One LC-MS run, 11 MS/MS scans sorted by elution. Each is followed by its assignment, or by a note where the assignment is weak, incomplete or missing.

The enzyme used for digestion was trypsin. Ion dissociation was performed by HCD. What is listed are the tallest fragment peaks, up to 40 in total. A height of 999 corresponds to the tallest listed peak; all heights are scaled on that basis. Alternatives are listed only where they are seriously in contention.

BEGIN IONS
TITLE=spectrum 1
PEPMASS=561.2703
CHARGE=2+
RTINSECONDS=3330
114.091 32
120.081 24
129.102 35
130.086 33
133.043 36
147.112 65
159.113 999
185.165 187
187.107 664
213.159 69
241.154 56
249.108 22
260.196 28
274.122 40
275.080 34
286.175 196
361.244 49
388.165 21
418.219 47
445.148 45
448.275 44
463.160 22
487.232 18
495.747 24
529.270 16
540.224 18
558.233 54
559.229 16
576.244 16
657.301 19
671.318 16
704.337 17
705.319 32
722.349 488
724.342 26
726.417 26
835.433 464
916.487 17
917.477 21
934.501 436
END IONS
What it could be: {"WNSSVPESSK picked at isotope +1": "25%", "M(ox)LHRC(cam)FNK": "10%"}
Peak identities (top candidate):
147.11	y1+
129.10	y1-H2O+
130.09	y1-NH3+
388.17	b3+
671.32	b6+
529.27	y5-H2O+

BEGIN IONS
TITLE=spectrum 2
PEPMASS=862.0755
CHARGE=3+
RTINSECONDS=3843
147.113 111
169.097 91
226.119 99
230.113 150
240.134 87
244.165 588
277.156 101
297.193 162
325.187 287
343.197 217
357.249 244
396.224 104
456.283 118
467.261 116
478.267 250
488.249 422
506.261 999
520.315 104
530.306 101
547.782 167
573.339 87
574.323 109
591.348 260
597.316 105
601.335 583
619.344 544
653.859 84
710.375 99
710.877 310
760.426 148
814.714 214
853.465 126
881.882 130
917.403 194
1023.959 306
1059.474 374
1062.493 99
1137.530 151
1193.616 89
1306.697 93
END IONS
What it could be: {"AAPAGVAGGVAGGEAGEAEAEKEEEEAK": "90%"}
Peak identities:
1059.47	y22++
1023.96	y21++
814.71	y26+++
917.40	y18++
1137.53	y24++
881.88	y17++
467.26	b6+
147.11	y1+
1062.49	y9+
240.13	b3+

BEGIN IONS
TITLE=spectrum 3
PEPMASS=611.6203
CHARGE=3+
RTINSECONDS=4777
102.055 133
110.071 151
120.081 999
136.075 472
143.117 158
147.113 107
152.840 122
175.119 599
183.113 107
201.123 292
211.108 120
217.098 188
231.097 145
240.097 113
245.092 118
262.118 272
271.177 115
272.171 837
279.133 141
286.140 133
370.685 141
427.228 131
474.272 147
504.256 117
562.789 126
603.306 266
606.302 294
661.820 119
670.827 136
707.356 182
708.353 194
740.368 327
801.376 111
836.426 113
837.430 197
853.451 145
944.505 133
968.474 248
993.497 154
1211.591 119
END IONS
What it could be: {"FNTEESGVDLHELADR picked at isotope +1": "99%"}
Peak identities:
120.08	immonium F
175.12	y1+
740.37	y6+
606.30	y11++
262.12	b2+
603.31	y5+
968.47	y8+
837.43	y7-NH3+ 13C
110.07	immonium H
474.27	y4+
231.10	TE internal
853.45	y7+
370.69	y6++
670.83	y12++
102.06	immonium E
427.23	y7++
562.79	y10++
661.82	y12-H2O++
1211.59	y11+
245.09	b2-NH3+
836.43	y7-NH3+

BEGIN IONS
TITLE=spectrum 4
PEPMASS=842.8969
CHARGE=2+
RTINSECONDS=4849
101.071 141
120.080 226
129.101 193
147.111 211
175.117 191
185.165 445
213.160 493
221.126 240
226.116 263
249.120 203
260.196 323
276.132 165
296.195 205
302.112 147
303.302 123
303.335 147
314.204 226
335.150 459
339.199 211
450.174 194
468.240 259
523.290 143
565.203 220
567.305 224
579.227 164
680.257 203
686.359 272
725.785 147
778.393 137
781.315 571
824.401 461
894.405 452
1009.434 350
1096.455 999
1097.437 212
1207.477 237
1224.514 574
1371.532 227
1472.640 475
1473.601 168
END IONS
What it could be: {"VITFQSDITTEDC(cam)R": "99%"}
Peak identities:
1096.46	y9+
1224.51	y10+
781.32	y6+
213.16	b2+
1472.64	y12+
335.15	y2+
894.41	y7+
185.17	a2+
1009.43	y8+
1207.48	y10-NH3+
314.20	b3+
120.08	immonium F
296.20	b3-H2O+
680.26	y5+
450.17	y3+
175.12	y1+
276.13	FQ internal
579.23	y4+
101.07	immonium Q

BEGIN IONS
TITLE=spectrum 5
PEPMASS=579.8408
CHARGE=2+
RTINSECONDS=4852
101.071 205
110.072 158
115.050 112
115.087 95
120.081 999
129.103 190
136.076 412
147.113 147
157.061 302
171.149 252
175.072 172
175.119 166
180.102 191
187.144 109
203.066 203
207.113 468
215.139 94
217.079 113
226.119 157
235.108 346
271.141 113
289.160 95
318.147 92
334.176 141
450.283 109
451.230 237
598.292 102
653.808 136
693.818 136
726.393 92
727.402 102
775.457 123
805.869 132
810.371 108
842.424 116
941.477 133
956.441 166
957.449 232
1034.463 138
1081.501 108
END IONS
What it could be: {"AAQIITDIVSK": "60%"}
Peak identities:
101.07	immonium Q
129.10	y1-H2O+
147.11	y1+
775.46	y7+
271.14	b3+
115.09	a2+

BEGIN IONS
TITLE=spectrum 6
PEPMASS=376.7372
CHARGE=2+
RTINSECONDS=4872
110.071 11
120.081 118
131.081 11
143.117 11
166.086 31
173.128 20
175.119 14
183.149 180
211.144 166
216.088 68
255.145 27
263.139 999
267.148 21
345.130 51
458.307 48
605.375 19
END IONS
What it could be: {"ASLLLHV": "25%"}
Peak identities:
255.15	y2+
110.07	immonium H
131.08	a2+

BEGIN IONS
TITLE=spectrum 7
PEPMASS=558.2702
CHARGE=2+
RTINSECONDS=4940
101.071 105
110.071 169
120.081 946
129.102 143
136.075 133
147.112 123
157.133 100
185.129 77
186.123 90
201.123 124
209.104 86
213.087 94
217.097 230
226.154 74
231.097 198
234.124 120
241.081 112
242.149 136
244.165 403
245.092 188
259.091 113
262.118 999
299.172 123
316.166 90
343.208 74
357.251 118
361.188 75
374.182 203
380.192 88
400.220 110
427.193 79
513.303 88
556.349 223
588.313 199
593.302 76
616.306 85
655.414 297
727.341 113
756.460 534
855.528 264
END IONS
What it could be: {"EELQEIHAF": "60%"}
Peak identities:
120.08	immonium F
374.18	y3+
231.10	a2+
110.07	immonium H
259.09	b2+
727.34	y6-NH3+
241.08	b2-H2O+
101.07	immonium Q
380.19	EIH internal
616.31	y5+

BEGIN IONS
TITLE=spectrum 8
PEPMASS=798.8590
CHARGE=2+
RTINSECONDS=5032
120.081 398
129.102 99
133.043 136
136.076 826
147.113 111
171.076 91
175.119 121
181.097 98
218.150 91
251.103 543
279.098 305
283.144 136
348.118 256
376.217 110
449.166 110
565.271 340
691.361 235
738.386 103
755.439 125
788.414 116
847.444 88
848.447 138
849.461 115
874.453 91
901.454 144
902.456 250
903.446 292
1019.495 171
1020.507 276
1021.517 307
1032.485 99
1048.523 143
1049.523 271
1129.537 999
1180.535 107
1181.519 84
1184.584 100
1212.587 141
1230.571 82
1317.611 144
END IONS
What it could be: {"DYSTPEDEEELIR picked at isotope +1": "99%"}
Peak identities:
1129.54	y9+
136.08	immonium Y
251.10	a2+
565.27	y9++
279.10	b2+
903.45	y7+
348.12	b3-H2O+
1317.61	y11+
175.12	y1+
788.41	y6+
449.17	b4-H2O+
1032.49	y8+

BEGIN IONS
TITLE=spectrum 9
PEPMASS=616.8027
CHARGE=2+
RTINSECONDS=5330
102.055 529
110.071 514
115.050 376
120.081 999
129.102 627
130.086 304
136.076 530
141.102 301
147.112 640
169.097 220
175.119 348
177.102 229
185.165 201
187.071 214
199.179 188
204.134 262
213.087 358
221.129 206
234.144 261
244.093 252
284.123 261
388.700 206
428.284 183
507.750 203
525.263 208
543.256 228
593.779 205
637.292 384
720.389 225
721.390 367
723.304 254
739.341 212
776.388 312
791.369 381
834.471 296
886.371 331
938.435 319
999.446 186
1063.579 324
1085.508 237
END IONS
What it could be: {"C(pyrocam)SIIHEYISK": "60%"}
Peak identities:
147.11	y1+
129.10	y1-H2O+
136.08	immonium Y
102.06	immonium E
110.07	immonium H
886.37	b7+
776.39	y6+
130.09	y1-NH3+
234.14	y2+
723.30	b6+
543.26	IHEY internal
388.70	y6++
999.45	b8+

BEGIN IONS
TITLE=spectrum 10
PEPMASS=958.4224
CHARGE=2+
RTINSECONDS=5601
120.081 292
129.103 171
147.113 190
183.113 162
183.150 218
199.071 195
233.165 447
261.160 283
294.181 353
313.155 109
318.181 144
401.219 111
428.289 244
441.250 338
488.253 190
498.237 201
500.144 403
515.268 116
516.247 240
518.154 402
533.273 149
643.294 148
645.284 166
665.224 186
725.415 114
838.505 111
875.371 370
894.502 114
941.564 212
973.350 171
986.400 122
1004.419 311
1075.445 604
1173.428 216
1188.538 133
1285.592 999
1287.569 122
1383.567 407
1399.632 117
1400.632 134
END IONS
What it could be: {"LFGTNPIAETEES(ph)GNEK": "95%"}
Peak identities:
1285.59	b12-NH3+
1075.45	y10-H3PO4+
233.17	a2+
1383.57	y12+
875.37	y8-H3PO4+
1004.42	y9-H3PO4+
120.08	immonium F
261.16	b2+
516.25	b5-NH3+
1173.43	y10+
147.11	y1+
129.10	y1-H2O+
973.35	y8+
645.28	y6-H3PO4+
533.27	b5+
643.29	y12-H3PO4++
318.18	b3+
1400.63	y13-H3PO4+ 13C
1188.54	y11-H3PO4+
1399.63	y13-H3PO4+
401.22	b4-H2O+

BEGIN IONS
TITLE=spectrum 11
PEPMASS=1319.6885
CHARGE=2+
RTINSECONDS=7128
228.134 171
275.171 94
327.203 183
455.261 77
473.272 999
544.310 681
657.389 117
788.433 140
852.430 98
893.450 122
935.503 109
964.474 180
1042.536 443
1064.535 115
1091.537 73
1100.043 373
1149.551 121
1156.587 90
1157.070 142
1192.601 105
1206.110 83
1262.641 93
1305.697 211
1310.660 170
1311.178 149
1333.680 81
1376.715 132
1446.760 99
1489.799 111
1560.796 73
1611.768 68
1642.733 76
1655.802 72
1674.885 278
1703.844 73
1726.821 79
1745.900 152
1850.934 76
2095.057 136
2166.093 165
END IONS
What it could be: {"GDIP(ox)GVVAFYGGLIAQEVLKNC(cam)SSK": "35%"}
Peak identities:
1042.54	y19++
327.20	GVVA internal
228.13	GGL internal
1310.66	precursor-H2O++
2166.09	y20-NH3+
1311.18	precursor-NH3++
1376.72	y12+
1149.55	b12+
1064.54	y9+
1489.80	y13+
935.50	y8+
1192.60	y10+
1446.76	b15+
1262.64	b13+
1703.84	b17+